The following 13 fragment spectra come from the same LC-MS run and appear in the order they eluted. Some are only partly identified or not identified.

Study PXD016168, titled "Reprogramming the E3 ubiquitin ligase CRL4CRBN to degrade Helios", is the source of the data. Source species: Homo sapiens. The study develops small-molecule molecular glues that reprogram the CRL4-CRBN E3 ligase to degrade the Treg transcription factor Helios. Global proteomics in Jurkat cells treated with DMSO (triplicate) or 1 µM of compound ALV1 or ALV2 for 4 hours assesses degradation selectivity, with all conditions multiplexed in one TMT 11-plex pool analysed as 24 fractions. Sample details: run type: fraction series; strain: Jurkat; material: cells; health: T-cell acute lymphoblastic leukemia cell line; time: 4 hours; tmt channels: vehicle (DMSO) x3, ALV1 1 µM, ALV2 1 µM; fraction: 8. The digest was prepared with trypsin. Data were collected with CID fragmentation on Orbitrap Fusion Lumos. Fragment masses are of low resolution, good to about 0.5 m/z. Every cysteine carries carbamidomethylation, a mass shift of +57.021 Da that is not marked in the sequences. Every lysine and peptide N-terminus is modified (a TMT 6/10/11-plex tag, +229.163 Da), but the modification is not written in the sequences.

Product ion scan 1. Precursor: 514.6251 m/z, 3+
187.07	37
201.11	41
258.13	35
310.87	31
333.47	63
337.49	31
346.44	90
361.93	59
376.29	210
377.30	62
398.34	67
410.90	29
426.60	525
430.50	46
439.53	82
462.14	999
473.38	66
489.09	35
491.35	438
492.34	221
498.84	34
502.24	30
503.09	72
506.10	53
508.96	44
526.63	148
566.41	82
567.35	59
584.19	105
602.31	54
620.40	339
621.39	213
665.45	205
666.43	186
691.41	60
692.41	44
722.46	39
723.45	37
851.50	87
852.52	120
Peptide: PAPAVGEAEDK
Confidence: very strong, 99%
Error: +2.1 ppm
Matched intensity: 74%
Bonds covered: 8 of 10
Protein: Y-box-binding protein 3 (YBX3, P16989)
Location: 301-311
Taxon: Homo sapiens
Residues the ladder does not order: P1-A2, P3-A4
Fragment matches:
462.14  b8++
426.60  b7++
491.35  y2
620.40  y3
376.29  y1
665.45  b5
526.63  b9++
584.19  b10++
346.44  y4++
851.50  b7
566.41  b4
439.53  y6++
398.34  b2
473.38  y2-H2O
333.47  b5++
377.30  y1 iso1
691.41  y4
361.93  b6++
602.31  y3-H2O
722.46  b6
310.87  y3++
410.90  y5++

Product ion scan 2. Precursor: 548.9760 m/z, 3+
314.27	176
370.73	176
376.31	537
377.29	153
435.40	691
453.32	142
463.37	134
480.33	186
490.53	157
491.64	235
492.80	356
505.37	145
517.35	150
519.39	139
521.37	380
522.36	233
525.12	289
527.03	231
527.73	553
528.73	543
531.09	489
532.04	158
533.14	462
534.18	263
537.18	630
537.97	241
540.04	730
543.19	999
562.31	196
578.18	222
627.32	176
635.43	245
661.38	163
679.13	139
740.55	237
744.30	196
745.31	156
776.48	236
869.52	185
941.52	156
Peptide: LHFLEN(deam)GNNK
Confidence: very strong, 99%
Error: +1.5 ppm
Matched intensity: 44%
Bonds covered: 8 of 9
Protein: Kinesin-like protein KIF14 (KIF14, Q15058)
Location: 1396-1405
Taxon: Homo sapiens
Residues the ladder does not order: L1-H2
Fragment matches:
543.19  precursor-H2O+++
435.40  b5++
376.31  y1
521.37  b7++
492.80  b6++
635.43  b9++
740.55  b4
776.48  y5
578.18  b8++
480.33  b2
869.52  b5
627.32  b3
314.27  b3++
370.73  b4++
661.38  y4
377.29  y1 iso1
453.32  y6++

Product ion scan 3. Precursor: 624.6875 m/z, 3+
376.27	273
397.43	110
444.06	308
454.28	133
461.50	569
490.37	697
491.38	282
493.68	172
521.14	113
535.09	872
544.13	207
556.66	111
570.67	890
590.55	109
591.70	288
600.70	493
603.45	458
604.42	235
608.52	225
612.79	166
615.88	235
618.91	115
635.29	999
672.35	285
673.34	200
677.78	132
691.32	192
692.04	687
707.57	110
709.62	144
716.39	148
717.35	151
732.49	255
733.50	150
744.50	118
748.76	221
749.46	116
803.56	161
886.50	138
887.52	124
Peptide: SHPEIQFAEINK isolated at M+1
Confidence: very strong, 99%
Matched intensity: 58%
Bonds covered: 8 of 11
Protein: E3 ubiquitin-protein ligase DZIP3 (DZIP3, Q86Y13)
Location: 624-635
Taxon: Homo sapiens
Residues the ladder does not order: S1-H2, P3-I5
Fragment matches:
635.29  b9++
570.67  b8++
535.09  b7++
490.37  y2
461.50  b6++
603.45  y3
491.38  y2 iso1
376.27  y1
732.49  y4
604.42  y3 iso1
748.76  b11++
691.32  b10++
803.56  y5
733.50  y4 iso1
709.62  y10++
454.28  b2
397.43  b5++

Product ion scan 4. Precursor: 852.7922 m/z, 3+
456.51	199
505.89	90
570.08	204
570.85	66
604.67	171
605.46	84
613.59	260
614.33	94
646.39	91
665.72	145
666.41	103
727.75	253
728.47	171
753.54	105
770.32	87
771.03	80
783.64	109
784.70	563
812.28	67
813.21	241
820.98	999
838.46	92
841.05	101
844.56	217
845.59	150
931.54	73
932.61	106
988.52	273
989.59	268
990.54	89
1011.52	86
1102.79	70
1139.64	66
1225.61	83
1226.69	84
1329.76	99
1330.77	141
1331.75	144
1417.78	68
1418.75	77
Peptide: SPTMHQVQSPMLGSPSGNLK isolated at M+2
Confidence: strong, 95%
Matched intensity: 35%
Bonds covered: 9 of 19
Protein: B-cell CLL/lymphoma 9 protein (BCL9, O00512)
Location: 865-884
Taxon: Homo sapiens
Residues the ladder does not order: S1-M4, H5-Q6, P10-M11, P15-K20
Fragment matches:
988.52  y8
613.59  b9++
727.75  b11++
844.56  y6
570.08  b8++
456.51  b6++
845.59  y6 iso1
665.72  y11++
1329.76  y11
646.39  b4
505.89  b7++
1011.52  y17-H2O++
1225.61  b9
931.54  y7
812.28  b13++

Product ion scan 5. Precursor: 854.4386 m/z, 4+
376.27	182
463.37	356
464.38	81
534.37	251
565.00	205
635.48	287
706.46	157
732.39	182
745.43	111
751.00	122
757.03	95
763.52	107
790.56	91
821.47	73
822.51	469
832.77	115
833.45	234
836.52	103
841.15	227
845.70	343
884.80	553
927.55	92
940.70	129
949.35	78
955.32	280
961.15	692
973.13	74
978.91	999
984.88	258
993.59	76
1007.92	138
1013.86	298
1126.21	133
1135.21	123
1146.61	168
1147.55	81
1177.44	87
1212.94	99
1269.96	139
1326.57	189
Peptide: NVDSSPETSPSVSPMPHSSSIANLQTASK isolated at M+1
Confidence: strong, 85%
Matched intensity: 31%
Bonds covered: 11 of 28
Protein: DmX-like protein 2 (DMXL2, Q8TDJ6)
Location: 941-969
Taxon: Homo sapiens
Residues the ladder does not order: N1-S5, P6-S9, P10-S13, P14-I21
Fragment matches:
463.37  y2
635.48  y4
534.37  y3
1326.57  b24++
376.27  y1
732.39  b5
1146.61  b9
1269.96  b23++
940.70  y16-H2O++
745.43  y5-H2O
763.52  y5
1212.94  b22++
757.03  y20+++
1177.44  b21++
464.38  y2 iso1
1147.55  b9 iso1
949.35  y16++

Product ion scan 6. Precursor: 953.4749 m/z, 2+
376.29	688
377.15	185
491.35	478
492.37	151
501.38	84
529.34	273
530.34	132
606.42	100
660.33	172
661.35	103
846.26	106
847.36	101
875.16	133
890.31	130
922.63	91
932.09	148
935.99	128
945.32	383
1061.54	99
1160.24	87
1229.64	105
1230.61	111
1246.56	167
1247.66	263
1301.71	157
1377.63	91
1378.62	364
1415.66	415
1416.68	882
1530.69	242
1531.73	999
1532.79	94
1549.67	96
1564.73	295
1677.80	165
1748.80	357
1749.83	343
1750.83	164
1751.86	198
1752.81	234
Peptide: LGEMWN(-nh3)NTAADDK
Confidence: very weak, 35%
Alternatives: LGEMWNN(-nh3)TAADDK, very weak, 35%
The peaks do not settle the modification site.
Fragment matches for the first candidate:
376.29  y1
491.35  y2
1415.66  b11
945.32  precursor-NH3++
529.34  b3
1530.69  b12
377.15  y1 iso1
660.33  b4
1246.56  y9
492.37  y2 iso1
1229.64  b9
606.42  y3
1377.63  y10
501.38  a3

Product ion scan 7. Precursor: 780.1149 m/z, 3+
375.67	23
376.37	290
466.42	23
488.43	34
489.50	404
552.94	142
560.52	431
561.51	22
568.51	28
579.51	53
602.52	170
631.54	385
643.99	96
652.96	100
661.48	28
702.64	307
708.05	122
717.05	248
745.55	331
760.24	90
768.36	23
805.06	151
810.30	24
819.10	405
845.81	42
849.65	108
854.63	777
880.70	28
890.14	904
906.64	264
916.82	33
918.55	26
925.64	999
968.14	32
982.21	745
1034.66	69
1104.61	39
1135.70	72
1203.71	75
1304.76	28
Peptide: HVLGPNAGEVTQGFAAALK
Confidence: very strong, 99%
Error: +0.8 ppm
Matched intensity: 95%
Bonds covered: 14 of 18
Protein: Thioredoxin reductase 1, cytoplasmic (TXNRD1, Q16881)
Location: 589-607
Taxon: Homo sapiens
Residues the ladder does not order: H1-V2, G4-A7
Fragment matches:
925.64  b17++
890.14  b16++
854.63  b15++
982.21  b18++
560.52  y3
819.10  b14++
489.50  y2
631.54  y4
745.55  b13++
702.64  y5
376.37  y1
906.64  y7
717.05  b12++
602.52  b10++
552.94  b9++
708.05  b12-H2O++
849.65  y6
652.96  b11++
643.99  b11-H2O++
1203.71  b10
1135.70  y9
1034.66  y8
579.51  b3
1104.61  b9
488.43  b8++
916.82  b17-H2O++
568.51  y9++
880.70  y16++
1304.76  b11
918.55  b7
466.42  b2

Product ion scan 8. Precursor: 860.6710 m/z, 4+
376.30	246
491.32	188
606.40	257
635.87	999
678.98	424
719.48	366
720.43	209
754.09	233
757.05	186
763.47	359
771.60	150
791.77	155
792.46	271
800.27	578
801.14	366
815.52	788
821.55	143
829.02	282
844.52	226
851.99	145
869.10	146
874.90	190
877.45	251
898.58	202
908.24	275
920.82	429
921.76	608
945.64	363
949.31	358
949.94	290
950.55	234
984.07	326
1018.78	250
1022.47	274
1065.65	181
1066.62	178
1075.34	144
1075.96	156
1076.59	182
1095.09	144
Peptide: NWWNCIVTTHGPPPMAGHSSCVIDDK isolated at M+2
Confidence: moderate, 65%
Alternatives: N(deam)WWNCIVTTHGPPPMAGHSSCVIDDK isolated at M+1, very weak, 15%; NWWN(deam)CIVTTHGPPPMAGHSSCVIDDK isolated at M+1, very weak, 10%
Deamidation and a 13C precursor both add about 1 Da.
Protein: F-box only protein 42 (FBXO42, Q6P3S6)
Location: 218-243
Taxon: Homo sapiens
Fragment matches for the first candidate:
800.27  b11++
920.82  y15++
678.98  y17+++
719.48  y4
945.64  b14++
949.31  y16++
908.24  y23+++
606.40  y3
376.30  y1
720.43  y4 iso1
491.32  y2
1065.65  y7
771.60  b10++
1075.34  b17++

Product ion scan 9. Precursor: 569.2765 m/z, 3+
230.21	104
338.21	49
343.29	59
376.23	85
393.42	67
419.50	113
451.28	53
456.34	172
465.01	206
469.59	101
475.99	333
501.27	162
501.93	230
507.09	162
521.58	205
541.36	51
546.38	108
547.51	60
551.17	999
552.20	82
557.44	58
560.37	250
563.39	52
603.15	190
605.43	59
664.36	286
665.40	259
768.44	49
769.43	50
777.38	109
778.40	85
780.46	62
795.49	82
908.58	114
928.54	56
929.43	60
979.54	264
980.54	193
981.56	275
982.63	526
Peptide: MPFYCLYYYR isolated at M+1
Confidence: very strong, 99%
Matched intensity: 38%
Bonds covered: 6 of 9
Protein: Cell division cycle protein 23 homolog (CDC23, Q9UJX2)
Location: 414-423
Taxon: Homo sapiens
Residues the ladder does not order: M1-F3, Y9-R10
Fragment matches:
551.17  y7++
664.36  y4
465.01  b5++
521.58  b6++
603.15  b7++
501.27  y3
777.38  y5
469.59  y6++
605.43  b3
928.54  b5
338.21  y2
768.44  b4

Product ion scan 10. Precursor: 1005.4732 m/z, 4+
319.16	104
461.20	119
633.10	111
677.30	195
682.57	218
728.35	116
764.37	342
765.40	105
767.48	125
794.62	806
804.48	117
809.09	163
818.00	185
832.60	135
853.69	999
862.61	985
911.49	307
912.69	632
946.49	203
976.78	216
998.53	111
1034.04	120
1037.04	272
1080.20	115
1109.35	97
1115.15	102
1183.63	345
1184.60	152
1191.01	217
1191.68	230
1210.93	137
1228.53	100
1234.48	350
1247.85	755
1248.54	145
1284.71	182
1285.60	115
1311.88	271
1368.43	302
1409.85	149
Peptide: STST(ph)PNVHMVSTTAPMDSNLIQLTGQSFSTDAAGSR
Confidence: very weak, 25%
Alternatives: STSTPNVHMVS(ph)TTAPMDSNLIQLTGQSFSTDAAGSR, very weak, 15%; STS(ph)TPNVHMVSTTAPMDSNLIQLTGQSFSTDAAGSR, very weak, 15%; S(ph)TSTPNVHMVSTTAPMDSNLIQLTGQSFSTDAAGSR, very weak, 10%
The peaks do not settle the modification site.
Fragment matches for the first candidate:
862.61  b14++
1247.85  b21++
1234.48  y24++
1183.63  y12
764.37  y8
911.49  y9
1368.43  b23++
1311.88  b22++
682.57  b10++
1191.01  b20++
976.78  b16++ or y19++
677.30  y7
1284.71  y13
1184.60  y12 iso1
1409.85  b24-H2O++
1034.04  b17++
461.20  y5
1285.60  y13 iso1
998.53  y10
633.10  b9++
319.16  y3

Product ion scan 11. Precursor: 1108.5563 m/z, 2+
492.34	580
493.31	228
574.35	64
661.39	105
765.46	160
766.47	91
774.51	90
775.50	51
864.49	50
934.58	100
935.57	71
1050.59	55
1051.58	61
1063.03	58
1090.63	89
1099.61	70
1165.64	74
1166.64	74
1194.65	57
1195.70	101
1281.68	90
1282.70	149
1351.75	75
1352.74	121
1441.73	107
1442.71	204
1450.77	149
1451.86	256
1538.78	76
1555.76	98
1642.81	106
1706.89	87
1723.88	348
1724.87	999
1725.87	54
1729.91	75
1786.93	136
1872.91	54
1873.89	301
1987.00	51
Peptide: LSGSSLCSGSWVSADGFLR isolated at M+1
Confidence: very strong, 99%
Matched intensity: 46%
Bonds covered: 10 of 18
Protein: Pre-mRNA-processing factor 40 homolog A (PRPF40A, O75400)
Location: 33-51
Taxon: Homo sapiens
Residues the ladder does not order: S2-S4, G9-S10, S13-D15, G16-R19
Fragment matches:
492.34  y4
1723.88  b15
493.31  y4 iso1
765.46  y7
1450.77  b12
1441.73  y13
661.39  b5
934.58  b7
766.47  y7 iso1
1281.68  y12
774.51  b6
1706.89  b15-NH3
1351.75  b11
1165.64  b10
935.57  b7 iso1
574.35  b4
1194.65  y11
1872.91  y18
775.50  b6 iso1
864.49  y8

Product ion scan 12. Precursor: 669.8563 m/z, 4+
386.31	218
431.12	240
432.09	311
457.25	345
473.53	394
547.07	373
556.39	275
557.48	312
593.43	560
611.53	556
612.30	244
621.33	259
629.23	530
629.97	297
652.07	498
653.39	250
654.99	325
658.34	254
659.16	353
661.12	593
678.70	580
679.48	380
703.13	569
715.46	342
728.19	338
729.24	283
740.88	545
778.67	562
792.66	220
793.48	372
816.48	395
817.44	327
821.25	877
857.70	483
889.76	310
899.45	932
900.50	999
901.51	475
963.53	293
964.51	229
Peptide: ENLETFEEVVKPMMEHVR isolated at M+1
Confidence: very strong, 99%
Matched intensity: 25%
Bonds covered: 7 of 17
Protein: Hamartin (TSC1, Q92574)
Location: 211-228
Taxon: Homo sapiens
Residues the ladder does not order: E1-E4, V10-K11, P12-R18
Fragment matches:
899.45  y7
661.12  b9++
678.70  y9++
816.48  b5
715.46  b4
728.19  y10++
963.53  b6
653.39  y5-H2O
964.51  b6 iso1
792.66  y11++

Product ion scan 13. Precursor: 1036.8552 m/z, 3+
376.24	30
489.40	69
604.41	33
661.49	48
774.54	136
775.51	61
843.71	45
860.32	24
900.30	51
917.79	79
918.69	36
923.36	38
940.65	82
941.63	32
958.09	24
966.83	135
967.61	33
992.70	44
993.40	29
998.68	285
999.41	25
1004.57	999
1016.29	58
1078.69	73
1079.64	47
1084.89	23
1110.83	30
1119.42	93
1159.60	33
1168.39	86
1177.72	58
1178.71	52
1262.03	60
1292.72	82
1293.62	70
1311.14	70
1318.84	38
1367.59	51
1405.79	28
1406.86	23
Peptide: FGINIPS(ph)PEHSNTIDVCNTVDIK
Confidence: weak, 55%
Alternatives: FGINIPSPEHS(ph)NTIDVCNTVDIK, very weak, 25%; FGINIPSPEHSNT(ph)IDVCNTVDIK, very weak, 10%
The peaks do not settle the modification site.
Protein: E3 ubiquitin-protein ligase MSL2 (MSL2, Q9HCI7)
Location: 205-227
Taxon: Homo sapiens
Fragment matches for the first candidate:
1004.57  precursor-H3PO4+++
774.54  b5
966.83  b15++
1119.42  y17++ or y18-H3PO4++
1168.39  y18++
1292.72  y9
940.65  b7-H3PO4
917.79  b15-H3PO4++
1078.69  y7
1293.62  y9 iso1
489.40  y2
775.51  b5 iso1
1016.29  b16++
1177.72  y8
1178.71  y8 iso1
661.49  b4
1079.64  y7 iso1
604.41  y3
941.63  b7-H3PO4 iso1
376.24  y1
1405.79  y10
860.32  b14-H3PO4++
1406.86  y10 iso1